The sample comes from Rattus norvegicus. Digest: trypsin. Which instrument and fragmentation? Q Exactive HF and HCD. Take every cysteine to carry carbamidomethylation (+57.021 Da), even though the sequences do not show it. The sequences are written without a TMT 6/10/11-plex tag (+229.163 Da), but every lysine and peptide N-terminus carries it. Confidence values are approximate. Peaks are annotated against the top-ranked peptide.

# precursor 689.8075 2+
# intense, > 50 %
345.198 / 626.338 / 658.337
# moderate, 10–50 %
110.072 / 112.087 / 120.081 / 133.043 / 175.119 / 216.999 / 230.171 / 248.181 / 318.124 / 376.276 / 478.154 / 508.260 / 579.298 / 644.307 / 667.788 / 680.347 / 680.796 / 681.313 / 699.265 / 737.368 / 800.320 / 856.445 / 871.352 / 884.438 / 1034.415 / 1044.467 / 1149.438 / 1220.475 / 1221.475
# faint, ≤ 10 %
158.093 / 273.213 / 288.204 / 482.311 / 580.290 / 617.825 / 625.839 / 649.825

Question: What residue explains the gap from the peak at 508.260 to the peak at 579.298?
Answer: The distance between the peaks is 71.038, which fits the residue mass of alanine (A), 71.037.

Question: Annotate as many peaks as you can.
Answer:
y1 175.12
y5 699.27
y6 800.32
y7 871.35
y8 1034.42
b1 345.20
b2 508.26
b3 579.30
b4 680.35
b5 737.37
b6 884.44
b7 1044.47
y1-NH3 158.09
y2-NH3 318.12
y3-NH3 478.15
a6 856.45
immonium R-NH3 112.09
immonium F 120.08
immonium C(cam) 133.04
cleaved tag 230.17

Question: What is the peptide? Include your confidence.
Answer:
1) DYATGFCCR	0.99

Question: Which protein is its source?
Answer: Nidogen-1 (Nid1, P08460), residues 314 to 322 (not unique: other genes encoding it, 1).

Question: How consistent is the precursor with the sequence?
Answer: Taking 689.8077 as the calculated m/z, the error equals -0.3 ppm.

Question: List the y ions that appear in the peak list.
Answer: y1, y5, y6, y7 and y8.